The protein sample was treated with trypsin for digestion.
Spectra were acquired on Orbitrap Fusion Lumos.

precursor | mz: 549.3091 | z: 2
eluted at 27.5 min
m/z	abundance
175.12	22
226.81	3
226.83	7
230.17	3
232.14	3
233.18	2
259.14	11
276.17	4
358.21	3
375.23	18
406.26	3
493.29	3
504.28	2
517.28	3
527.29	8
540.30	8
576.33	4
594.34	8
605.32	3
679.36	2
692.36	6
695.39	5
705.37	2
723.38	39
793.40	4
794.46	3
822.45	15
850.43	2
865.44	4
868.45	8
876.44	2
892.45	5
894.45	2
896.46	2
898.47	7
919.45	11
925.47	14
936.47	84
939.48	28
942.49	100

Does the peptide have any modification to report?
Yes. Modification list: a TMTpro tag on the N-terminus.

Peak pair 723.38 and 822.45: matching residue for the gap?
Measured gap 99.07 versus residue mass 99.07: a match to valine (V).

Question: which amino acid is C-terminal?
Arginine (R).

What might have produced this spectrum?
#1 (tmtpro)-TSTEVTR 0.99

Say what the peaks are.
723.38: b4; 175.12: y1; 375.23: y3; 822.45: b5; 259.14: y2-NH3; 540.30: precursor-H2O++; 594.34: b3; 692.36: y6; 695.39: a4; 276.17: y2; 576.33: b3-H2O; 406.26: b1; 358.21: y3-NH3; 493.29: b2; 605.32: y5; 794.46: a5; 705.37: b4-H2O; 504.28: y4

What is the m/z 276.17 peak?
At m/z 276.17 the ion is y2, which denotes the last 2 residues (TR), charge 1+.

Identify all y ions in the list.
y1, y2, y3, y4, y5 and y6.